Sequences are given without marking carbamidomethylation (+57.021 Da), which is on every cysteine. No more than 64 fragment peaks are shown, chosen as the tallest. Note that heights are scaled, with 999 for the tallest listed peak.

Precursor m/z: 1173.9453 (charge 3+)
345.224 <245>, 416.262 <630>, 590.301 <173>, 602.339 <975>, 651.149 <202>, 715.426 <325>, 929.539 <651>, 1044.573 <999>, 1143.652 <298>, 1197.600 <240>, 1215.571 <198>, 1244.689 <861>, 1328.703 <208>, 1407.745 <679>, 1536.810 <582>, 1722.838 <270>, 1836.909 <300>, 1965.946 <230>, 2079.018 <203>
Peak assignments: 345.22 is y3 +IGR; 416.26 is y4 +A; 602.34 is y5 +W; 715.43 is y6 +I; 929.54 is y8 +TL; 1044.57 is y9 +D; 1143.65 is y10 +V; 1244.69 is y11 +T; 1407.75 is y12 +Y; 1536.81 is y13 +E; 1722.84 is y15 +GE; 1836.91 is y16 +N; 1965.95 is y17 +E; 2079.02 is y18 +L; 1328.70 is b12; 1197.60 is b11-H2O
Possible sequences:
#1 EVIKNTDNSLTLILENGEEYTVDTLIWAIGR | 0.99
Modified residues: none
Molecular formula: C156H251N39O53
Backbone bonds with an ion: 15 of 30
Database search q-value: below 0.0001
Neutral mass: 3518.814 Da

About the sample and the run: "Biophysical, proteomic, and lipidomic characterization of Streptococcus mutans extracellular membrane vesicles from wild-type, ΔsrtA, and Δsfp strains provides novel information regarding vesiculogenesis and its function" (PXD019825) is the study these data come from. The sample was prepared from Streptococcus mutans serotype C. Bligh and Dyer protein extraction, trypsin/Lys-C digestion, nanoLC on C18 with a 260 min gradient, Q Exactive HF Orbitrap, label-free, data-dependent acquisition. Sample details: material: cytoplasmic membrane; medium: Terleckyj defined medium; genotype: sfp deletion. enzyme=trypsin. The peptides were measured on Q Exactive HF.